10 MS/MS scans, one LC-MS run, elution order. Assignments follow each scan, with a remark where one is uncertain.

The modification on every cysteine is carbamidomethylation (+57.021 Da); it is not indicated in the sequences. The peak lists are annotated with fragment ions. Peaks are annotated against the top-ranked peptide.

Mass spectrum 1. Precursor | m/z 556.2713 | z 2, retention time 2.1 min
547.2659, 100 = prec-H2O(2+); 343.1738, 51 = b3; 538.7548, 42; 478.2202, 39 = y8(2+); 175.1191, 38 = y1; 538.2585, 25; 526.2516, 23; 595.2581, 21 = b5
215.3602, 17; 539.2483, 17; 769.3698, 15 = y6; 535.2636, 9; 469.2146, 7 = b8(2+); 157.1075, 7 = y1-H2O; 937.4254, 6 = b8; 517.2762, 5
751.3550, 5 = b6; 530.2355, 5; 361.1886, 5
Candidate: RADHDRGER, 0.99
Formula: C42H70N20O16
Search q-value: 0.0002

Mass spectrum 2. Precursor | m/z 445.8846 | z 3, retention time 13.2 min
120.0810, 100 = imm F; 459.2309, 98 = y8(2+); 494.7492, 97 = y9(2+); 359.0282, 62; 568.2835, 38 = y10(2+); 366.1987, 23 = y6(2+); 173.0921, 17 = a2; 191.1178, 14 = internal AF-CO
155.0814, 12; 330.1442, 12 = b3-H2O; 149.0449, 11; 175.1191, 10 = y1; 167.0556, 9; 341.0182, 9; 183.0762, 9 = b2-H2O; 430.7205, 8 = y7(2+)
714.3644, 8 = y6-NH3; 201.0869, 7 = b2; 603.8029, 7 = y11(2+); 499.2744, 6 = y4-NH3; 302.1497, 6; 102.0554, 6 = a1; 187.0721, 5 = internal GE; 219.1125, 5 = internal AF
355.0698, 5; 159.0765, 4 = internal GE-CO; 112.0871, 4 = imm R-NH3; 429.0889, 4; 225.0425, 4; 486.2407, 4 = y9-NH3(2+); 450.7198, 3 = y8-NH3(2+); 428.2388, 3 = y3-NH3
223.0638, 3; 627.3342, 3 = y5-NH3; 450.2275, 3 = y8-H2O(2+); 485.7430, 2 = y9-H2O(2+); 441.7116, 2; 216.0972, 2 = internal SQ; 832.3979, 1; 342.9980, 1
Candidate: EAFAGESQANRR, 0.99
Formula: C54H86N20O20
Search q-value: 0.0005

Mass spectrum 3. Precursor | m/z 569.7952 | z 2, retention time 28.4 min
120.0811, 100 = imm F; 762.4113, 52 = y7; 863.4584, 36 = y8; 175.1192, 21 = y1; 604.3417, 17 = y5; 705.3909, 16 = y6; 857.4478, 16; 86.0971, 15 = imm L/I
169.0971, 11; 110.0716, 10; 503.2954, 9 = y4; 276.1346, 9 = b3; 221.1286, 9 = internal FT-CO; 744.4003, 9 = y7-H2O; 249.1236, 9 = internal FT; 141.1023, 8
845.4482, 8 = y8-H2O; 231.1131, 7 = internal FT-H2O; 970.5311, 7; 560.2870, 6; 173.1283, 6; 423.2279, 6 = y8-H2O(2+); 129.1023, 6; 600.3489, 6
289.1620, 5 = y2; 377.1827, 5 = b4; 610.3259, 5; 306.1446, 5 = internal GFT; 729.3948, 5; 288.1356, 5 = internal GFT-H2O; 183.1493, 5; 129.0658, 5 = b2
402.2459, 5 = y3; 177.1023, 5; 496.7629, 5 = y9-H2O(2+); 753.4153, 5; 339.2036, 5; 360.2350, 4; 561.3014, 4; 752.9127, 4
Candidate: AGFTGTTTLNR, 0.99
Formula: C48H79N15O17
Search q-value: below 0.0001
Further peaks fit a co-eluting peptide: APLGAEAAPSVR, 2+, precursor 569.81. Ions: 169.0971 -> b2, 339.2036 -> b4, 600.3489 -> y6, 729.3948 -> y7, 857.4478 -> y9, 970.5311 -> y10

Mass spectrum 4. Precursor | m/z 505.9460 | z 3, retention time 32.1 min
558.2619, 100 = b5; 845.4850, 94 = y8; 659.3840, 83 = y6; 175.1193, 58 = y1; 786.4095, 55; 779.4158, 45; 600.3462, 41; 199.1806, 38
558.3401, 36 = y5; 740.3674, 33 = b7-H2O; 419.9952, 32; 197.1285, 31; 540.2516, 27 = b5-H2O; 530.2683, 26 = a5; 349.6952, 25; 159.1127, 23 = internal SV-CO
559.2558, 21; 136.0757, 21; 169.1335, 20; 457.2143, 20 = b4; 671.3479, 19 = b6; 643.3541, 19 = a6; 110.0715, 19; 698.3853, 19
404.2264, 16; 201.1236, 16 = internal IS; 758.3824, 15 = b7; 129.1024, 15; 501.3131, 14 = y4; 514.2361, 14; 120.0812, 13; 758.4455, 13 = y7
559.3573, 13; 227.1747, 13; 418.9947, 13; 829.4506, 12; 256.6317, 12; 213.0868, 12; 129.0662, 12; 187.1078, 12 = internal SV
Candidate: RGENTISVTGNVLR, 0.99
Formula: C62H110N22O22
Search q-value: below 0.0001

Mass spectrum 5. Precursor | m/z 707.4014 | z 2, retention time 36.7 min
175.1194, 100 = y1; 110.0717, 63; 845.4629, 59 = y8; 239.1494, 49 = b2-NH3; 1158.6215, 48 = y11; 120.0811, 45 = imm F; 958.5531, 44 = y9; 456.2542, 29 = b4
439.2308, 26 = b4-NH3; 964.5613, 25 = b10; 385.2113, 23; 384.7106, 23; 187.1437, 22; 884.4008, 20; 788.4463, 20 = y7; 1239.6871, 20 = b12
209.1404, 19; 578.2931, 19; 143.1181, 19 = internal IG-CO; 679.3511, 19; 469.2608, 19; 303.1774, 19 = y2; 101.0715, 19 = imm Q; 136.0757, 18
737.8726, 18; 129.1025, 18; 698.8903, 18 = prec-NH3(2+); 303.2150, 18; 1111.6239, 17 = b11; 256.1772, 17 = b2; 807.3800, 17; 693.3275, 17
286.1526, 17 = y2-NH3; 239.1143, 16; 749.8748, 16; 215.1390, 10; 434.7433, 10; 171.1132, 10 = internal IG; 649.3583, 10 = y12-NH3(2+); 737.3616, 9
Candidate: VRAEIGPVAAFQR, 0.99
Formula: C63H104N20O17
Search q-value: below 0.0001

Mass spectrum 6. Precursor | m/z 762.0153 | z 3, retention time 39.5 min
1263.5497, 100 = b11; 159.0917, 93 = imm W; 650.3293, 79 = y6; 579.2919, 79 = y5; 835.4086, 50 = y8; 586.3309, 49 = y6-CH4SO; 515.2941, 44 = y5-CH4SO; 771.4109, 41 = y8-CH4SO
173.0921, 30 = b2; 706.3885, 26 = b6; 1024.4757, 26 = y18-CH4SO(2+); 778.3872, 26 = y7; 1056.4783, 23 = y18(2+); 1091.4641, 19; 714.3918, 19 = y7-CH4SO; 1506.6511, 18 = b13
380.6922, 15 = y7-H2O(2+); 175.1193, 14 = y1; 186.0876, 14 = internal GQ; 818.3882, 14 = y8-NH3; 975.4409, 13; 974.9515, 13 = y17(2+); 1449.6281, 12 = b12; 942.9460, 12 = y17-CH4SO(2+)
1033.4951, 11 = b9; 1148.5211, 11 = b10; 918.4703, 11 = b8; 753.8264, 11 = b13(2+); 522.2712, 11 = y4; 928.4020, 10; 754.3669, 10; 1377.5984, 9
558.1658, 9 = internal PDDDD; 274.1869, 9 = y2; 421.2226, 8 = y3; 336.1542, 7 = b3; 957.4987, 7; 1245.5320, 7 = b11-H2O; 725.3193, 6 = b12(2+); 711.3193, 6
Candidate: TAYTLRPDDDDWGQAGTM[Oxidation]VR, 0.99
Formula: C96H146N28O35S
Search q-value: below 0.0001

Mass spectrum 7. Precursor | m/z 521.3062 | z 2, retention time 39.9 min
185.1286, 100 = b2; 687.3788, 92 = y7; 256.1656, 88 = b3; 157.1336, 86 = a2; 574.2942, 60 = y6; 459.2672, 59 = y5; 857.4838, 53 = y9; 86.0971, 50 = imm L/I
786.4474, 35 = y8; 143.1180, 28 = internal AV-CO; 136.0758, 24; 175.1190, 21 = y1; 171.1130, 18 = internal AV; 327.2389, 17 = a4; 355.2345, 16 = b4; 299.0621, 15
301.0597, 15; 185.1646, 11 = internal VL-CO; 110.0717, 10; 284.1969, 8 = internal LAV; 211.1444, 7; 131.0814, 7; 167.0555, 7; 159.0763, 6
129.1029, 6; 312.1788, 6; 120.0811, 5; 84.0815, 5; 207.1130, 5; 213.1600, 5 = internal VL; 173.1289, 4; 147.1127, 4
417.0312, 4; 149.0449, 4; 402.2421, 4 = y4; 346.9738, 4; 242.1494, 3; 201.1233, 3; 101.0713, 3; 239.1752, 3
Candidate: ALAVLDGGAVR, 0.99
Formula: C45H80N14O14
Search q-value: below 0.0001

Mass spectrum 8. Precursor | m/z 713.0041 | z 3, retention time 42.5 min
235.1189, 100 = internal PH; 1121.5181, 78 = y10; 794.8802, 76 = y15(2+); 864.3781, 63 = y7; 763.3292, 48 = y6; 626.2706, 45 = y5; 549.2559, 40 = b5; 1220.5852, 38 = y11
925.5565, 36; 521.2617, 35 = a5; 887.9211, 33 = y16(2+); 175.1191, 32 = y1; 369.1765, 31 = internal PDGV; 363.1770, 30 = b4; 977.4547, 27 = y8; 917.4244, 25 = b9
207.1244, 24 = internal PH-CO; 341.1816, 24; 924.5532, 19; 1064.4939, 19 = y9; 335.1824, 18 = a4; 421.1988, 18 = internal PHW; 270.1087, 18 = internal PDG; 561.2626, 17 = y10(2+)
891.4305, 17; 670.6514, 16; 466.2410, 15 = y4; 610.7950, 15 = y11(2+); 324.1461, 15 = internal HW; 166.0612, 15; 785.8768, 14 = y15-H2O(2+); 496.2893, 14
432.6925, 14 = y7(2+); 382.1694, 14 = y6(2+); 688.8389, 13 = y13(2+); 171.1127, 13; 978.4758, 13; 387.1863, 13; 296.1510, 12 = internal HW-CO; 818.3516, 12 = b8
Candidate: GAPHWPDGVVGSITHCAGYR, 0.99
Formula: C94H137N29O27S
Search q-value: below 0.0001

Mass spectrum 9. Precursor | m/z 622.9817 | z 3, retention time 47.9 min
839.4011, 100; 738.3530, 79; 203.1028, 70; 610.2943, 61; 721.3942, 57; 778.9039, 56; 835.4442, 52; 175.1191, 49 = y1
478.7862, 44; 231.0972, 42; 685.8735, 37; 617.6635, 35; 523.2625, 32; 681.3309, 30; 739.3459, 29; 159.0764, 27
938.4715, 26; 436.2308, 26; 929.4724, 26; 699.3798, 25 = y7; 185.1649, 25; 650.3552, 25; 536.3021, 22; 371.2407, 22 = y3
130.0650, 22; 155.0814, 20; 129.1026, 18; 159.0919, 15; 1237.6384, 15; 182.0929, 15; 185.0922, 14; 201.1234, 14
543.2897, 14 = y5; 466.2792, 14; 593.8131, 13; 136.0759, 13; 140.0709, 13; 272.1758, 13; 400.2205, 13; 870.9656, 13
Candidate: AGVEVFAPEPGNGVGDPVR, 0.60

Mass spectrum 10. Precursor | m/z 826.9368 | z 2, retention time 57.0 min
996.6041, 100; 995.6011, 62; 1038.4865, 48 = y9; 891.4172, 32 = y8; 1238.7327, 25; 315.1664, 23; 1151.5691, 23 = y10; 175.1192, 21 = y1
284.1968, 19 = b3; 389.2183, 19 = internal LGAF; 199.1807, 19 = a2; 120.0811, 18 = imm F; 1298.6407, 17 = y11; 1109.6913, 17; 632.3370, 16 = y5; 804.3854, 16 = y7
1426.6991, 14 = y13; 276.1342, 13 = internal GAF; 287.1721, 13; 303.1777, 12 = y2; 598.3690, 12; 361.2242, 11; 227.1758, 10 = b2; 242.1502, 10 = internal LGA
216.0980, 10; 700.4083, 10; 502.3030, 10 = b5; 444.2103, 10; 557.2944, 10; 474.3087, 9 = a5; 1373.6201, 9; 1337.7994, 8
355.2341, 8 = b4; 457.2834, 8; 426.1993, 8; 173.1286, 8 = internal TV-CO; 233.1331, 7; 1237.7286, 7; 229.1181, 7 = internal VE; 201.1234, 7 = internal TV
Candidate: ILGAFLFSGDTVEQR, 0.99
Formula: C75H117N19O23
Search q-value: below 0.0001
Further peaks fit a co-eluting peptide: VSGAVELPVVAAALAQR, 2+, precursor 825.98. Ions: 315.1664 -> b4, 700.4083 -> y7, 995.6011 -> y10, 1237.7286 -> y12

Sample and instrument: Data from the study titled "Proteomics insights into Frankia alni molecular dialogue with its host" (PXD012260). Sample organism: Frankia alni ACN14a. The sample was digested using trypsin. The instrument used was Q Exactive.